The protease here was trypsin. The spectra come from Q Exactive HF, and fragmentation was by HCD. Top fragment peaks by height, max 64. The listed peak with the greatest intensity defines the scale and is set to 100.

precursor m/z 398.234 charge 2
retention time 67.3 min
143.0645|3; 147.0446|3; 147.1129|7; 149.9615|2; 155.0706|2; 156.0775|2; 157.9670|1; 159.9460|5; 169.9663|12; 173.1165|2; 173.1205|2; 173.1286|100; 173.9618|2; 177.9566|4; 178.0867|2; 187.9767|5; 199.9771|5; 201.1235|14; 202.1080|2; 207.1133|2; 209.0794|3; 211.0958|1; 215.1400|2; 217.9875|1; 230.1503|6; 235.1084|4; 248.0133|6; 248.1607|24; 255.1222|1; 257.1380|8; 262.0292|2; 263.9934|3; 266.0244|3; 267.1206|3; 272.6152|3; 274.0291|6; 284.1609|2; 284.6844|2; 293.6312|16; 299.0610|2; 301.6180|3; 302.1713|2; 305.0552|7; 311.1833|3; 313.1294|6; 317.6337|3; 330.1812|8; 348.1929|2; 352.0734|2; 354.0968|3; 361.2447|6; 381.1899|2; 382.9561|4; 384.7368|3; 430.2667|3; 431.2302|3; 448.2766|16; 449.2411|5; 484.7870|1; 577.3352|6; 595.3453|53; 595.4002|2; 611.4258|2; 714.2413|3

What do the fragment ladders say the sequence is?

Precursor: m/z 398.234; charge: 2+; neutral mass: 794.453 Da.

The y ions, taken from the C-terminus, build up from water plus a proton (19.018):
y1 147.1129: +128.0951 = K
y2 248.1607: +101.0478 = T
y3 361.2447: +113.0840 = L/I
y4 448.2766: +87.0319 = S
y5 595.3453: +147.0687 = F
Difference between MH+ and the last y ion: 200.12 = a gap, perhaps L/I + S, or T + V

b series, read from the N-terminus, starting from a proton (1.007):
b2 201.1235: +200.1162 = a gap, perhaps L/I + S, or T + V
b3 348.1929: +147.0694 = F

These singly charged ions give only part of the sequence: <gap 200.1162>FSLTK. L is written for L/I.

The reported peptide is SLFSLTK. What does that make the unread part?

- SL: calculated 200.116, observed 200.1162
Peptide mass: 794.454 Da (calculated).

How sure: secure
Interpreted peaks:
173.1286  a2
595.3453  y5
248.1607  y2
448.2766  y4
201.1235  b2
330.1812  b3-H2O
147.1129  y1
361.2447  y3
230.1503  y2-H2O
577.3352  y5-H2O
449.2411  int(FSLT)
235.1084  int(FS)
430.2667  y4-H2O
215.1400  int(LT)
207.1133  int(FS-CO)
302.1713  int(SLT)
284.1609  int(SLT-H2O)
348.1929  b3